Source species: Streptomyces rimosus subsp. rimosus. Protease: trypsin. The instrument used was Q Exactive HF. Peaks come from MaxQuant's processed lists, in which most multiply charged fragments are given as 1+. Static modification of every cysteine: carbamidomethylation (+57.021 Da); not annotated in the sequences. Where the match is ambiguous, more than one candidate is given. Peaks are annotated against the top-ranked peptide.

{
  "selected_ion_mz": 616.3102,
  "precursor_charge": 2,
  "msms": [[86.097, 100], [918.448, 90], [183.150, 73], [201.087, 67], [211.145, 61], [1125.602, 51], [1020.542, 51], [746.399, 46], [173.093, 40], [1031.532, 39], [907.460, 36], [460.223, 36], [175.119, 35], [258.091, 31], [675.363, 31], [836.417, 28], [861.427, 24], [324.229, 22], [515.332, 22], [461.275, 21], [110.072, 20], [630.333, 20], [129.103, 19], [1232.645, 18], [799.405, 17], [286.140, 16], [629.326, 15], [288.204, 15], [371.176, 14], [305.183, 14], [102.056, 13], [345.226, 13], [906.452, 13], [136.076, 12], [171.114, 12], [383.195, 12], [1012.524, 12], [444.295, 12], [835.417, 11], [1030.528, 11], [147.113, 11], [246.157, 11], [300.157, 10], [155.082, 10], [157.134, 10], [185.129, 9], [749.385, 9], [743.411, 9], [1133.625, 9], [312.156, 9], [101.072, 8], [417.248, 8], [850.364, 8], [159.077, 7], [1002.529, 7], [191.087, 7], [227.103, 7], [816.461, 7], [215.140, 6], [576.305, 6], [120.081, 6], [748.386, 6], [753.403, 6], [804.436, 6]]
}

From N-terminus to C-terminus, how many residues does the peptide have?
12 amino acid residues.

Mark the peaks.
86.097 is immonium L/I; 918.448 is y9; 201.087 is b2; 746.399 is y7; 173.093 is a2; 1031.532 is y10; 175.119 is y1; 675.363 is y6; 861.427 is y8; 515.332 is y5; 286.140 is int. LGD; 102.056 is immonium E; 345.226 is y3; 444.295 is y4; 246.157 is y2; 300.157 is int. ELG

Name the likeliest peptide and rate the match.
AELGDACAVVAR
P(correct): 99%

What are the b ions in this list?
b2.

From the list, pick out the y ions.
y1, y2, y3, y4, y5, y6, y7, y8, y9 and y10.